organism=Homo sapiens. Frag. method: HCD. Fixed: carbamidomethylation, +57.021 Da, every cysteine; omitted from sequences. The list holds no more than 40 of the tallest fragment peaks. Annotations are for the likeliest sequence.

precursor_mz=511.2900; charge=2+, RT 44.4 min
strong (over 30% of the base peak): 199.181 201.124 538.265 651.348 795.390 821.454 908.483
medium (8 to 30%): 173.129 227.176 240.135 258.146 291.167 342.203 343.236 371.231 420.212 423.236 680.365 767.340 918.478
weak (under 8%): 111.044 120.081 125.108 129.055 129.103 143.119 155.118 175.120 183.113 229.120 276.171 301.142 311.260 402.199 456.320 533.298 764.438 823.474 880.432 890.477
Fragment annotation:
y1 175.12
y2 276.17
y3 423.24
y4 538.27
y5 651.35
y6 764.44
y7 821.45
y8 908.48
b2 201.12
b3 258.15
b4 371.23
y8-H2O 890.48
b2-H2O 183.11
b3-H2O 240.14
a2 173.13
a4 343.24
internal-LI-CO 199.18
internal-LI 227.18
internal-ID 229.12
internal-LID 342.20
imm(F) 120.08
Putative peptide: LSGLIDFTR - secure
Calculated monoisotopic mass: 1020.5604 Da
Precursor mass error: +4.9 ppm
Share of listed intensity explained: 72%
Bonds covered: 8 of 8
From protein: Disabled homolog 2-interacting protein (DAB2IP, Q5VWQ8)
Protein's organism: Homo sapiens
Measured neutral mass: 1020.565 Da
Residues whose order the peaks leave open: none